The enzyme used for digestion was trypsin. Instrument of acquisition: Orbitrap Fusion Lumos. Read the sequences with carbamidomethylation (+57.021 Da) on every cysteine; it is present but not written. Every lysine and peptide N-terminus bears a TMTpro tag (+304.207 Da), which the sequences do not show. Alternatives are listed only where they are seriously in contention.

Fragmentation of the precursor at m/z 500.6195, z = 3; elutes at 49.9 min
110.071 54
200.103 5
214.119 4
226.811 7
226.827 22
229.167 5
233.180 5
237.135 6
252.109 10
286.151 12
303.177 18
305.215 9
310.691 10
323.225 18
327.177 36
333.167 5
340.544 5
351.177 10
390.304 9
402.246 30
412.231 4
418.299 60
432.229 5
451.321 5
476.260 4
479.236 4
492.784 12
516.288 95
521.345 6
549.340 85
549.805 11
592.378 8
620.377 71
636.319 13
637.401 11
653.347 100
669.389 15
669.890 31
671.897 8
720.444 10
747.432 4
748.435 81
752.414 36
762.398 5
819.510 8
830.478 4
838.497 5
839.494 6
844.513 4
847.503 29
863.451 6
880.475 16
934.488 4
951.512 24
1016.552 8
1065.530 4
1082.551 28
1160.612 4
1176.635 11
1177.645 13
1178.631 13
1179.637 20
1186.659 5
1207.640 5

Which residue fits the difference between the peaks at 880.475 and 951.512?
The gap amounts to 71.037; the matching residue is alanine (A) at residue mass 71.037.

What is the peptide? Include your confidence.
LMAQVHNVGAR
Chance of being right: 99%

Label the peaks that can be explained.
  653.347 y6
  516.288 y5
  549.340 b2
  748.435 b4
  620.377 b3
  418.299 b1
  110.071 immonium H
  327.177 y6++
  752.414 y7
  402.246 y4
  847.503 b5
  1082.551 y10
  951.512 y9
  303.177 y3
  880.475 y8
  636.319 y6-NH3
  492.784 b6++
  286.151 y3-NH3
  549.805 b7++
  720.444 a4
  252.109 internal-HN
  351.177 internal-VHN
  305.215 intact tag
  390.304 a1
  592.378 a3
  819.510 a5
  521.345 a2
  863.451 y8-NH3
  237.135 internal-VH
  200.103 internal-AQ
  432.229 y8-NH3++
  1065.530 y10-NH3
  214.119 internal-NV
  934.488 y9-NH3
  476.260 y9++
  479.236 internal-QVHN
  830.478 b5-NH3

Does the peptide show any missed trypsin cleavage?
No.

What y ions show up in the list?
y3, y4, y5, y6, y7, y8, y9 and y10.

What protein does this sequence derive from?
Stress response kinase A (srkA, Q6MH53), residues 135 to 145.